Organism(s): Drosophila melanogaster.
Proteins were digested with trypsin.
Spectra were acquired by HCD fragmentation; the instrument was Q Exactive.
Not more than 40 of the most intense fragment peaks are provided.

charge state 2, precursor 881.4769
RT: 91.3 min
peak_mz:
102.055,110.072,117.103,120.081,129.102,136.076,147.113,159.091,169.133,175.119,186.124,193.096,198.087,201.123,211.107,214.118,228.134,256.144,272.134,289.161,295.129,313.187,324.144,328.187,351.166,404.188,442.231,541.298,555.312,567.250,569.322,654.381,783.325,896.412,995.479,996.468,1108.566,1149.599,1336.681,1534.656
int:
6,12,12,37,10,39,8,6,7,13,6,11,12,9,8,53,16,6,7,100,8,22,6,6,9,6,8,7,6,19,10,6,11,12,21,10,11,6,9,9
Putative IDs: {"VNVLDLIVLTDYN[+0.9840]NR": "98%"}
Modified residues: deamidation on N13 | Share of listed intensity explained: 62% | Bonds covered: 12 of 14 | Protein's organism: Drosophila melanogaster | Order not fixed by the main ion series: V1-N2, T10-D11
Fragment matches:
289.161  y2
214.118  b2
136.076  Imm-Y
313.187  b3
995.479  y8
567.250  y4
175.119  y1
896.412  y7
1108.566  y9
783.325  y6
1336.681  y11
442.231  int(NVLD)
541.298  b5
272.134  y2-NH3
404.188  y3
328.187  int(VLD)
654.381  b6
186.124  a2